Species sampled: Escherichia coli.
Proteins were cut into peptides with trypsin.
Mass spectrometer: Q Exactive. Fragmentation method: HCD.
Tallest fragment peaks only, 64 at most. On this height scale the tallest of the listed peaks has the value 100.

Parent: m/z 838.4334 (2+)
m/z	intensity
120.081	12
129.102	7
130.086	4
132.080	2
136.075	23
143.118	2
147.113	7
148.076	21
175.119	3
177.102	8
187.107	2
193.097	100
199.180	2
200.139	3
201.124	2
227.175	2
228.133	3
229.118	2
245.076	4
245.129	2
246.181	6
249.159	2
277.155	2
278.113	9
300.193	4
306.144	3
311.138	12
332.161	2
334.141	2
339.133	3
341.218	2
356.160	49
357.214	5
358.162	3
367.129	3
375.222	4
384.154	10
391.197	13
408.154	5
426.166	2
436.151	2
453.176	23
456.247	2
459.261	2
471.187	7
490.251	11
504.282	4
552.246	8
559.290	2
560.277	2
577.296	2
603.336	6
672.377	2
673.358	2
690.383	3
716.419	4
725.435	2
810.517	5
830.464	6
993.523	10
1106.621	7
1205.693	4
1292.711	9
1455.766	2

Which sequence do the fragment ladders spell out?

At charge 2+, a precursor m/z of 838.4334 gives a neutral mass of 1674.852 Da.

In the y series, reading runs from the C-terminus and begins at water plus a proton (19.018):
y1 147.113: +128.095 = K
y2 246.181: +99.068 = V
y3 375.222: +129.041 = E
y4 490.251: +115.029 = D
y5 603.336: +113.085 = L/I
y6 716.419: +113.083 = L/I
y7 830.464: +114.045 = N
y8 993.523: +163.059 = Y
y9 1106.621: +113.098 = L/I
y10 1205.693: +99.072 = V
y11 1292.711: +87.018 = S
y12 1455.766: +163.055 = Y
Spacing between the final y ion and MH+: 220.09 = Y with the terminal +57.02

b fragments, read from the N-terminus, starting with one proton (1.007):
b 384.154: +383.147 = a gap of unknown composition
b 471.187: +87.033 = S

Answer: the peptide is (cam)-YYSVIYNLIDEVK, with calculated mass 1674.850 Da. The steps do not tell L from I, so the letters chosen there are not shown by the ladders.

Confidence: strong, 85%
Identified fragments:
m/z 147.113: y1
m/z 246.181: y2
m/z 375.222: y3
m/z 490.251: y4
m/z 603.336: y5
m/z 716.419: y6
m/z 830.464: y7
m/z 993.523: y8
m/z 1106.621: y9
m/z 1205.693: y10
m/z 1292.711: y11
m/z 1455.766: y12
m/z 384.154: b2
m/z 471.187: b3
m/z 129.102: y1-H2O
m/z 130.086: y1-NH3
m/z 357.214: y3-H2O
m/z 453.176: b3-H2O
m/z 552.246: b4-H2O
m/z 193.097: a1
m/z 356.160: a2
m/z 187.107: SV internal
m/z 199.180: LI-CO internal
m/z 200.139: NL-CO internal
m/z 201.124: ID-CO internal
m/z 227.175: LI internal
m/z 228.133: NL internal
m/z 229.118: ID internal
m/z 245.076: DE internal
m/z 249.159: IY-CO internal
m/z 277.155: IY internal
m/z 278.113: YN internal
m/z 300.193: SVI internal
m/z 341.218: NLI internal
m/z 358.162: IDE internal
m/z 391.197: IYN internal
m/z 456.247: NLID internal
m/z 504.282: IYNL internal
m/z 136.075: Imm-Y